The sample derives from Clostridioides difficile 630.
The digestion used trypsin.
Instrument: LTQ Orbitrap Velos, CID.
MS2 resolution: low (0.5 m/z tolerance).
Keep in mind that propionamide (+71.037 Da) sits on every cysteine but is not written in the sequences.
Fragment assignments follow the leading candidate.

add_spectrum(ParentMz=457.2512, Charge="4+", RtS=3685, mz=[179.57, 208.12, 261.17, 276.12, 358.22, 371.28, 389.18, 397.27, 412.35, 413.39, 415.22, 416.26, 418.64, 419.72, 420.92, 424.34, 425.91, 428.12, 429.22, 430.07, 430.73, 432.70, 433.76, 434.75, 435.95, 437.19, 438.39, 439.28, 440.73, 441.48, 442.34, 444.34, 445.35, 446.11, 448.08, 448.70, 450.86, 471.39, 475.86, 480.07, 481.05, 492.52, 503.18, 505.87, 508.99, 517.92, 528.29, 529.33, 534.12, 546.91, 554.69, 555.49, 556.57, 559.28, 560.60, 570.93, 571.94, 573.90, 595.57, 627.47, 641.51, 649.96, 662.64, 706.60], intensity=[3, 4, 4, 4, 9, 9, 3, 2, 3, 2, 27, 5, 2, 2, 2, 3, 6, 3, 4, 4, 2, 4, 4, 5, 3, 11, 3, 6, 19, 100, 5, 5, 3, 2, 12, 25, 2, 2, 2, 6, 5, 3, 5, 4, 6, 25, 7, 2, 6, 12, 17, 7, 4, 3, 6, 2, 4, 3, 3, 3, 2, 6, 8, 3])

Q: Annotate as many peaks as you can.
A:
261.17 y3
358.22 y4
415.22 y5
528.29 y6
627.47 y7
517.92 y15+++
276.12 b2
389.18 b3
503.18 b4
371.28 y11+++ or b3-H2O
416.26 y5 isotope
529.33 y6 isotope

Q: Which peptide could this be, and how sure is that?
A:
* M[Oxidation]QINPDKIKDVIGPGGK | firm, 99%

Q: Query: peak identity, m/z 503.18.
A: That peak, m/z 503.18, is b4: the first 4 residues (MQIN), charge 1+.

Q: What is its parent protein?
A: Polyribonucleotide nucleotidyltransferase (pnp, Q18BI4), residues 560 to 576.

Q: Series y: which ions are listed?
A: y3, y4, y5, y6, y7 and y15.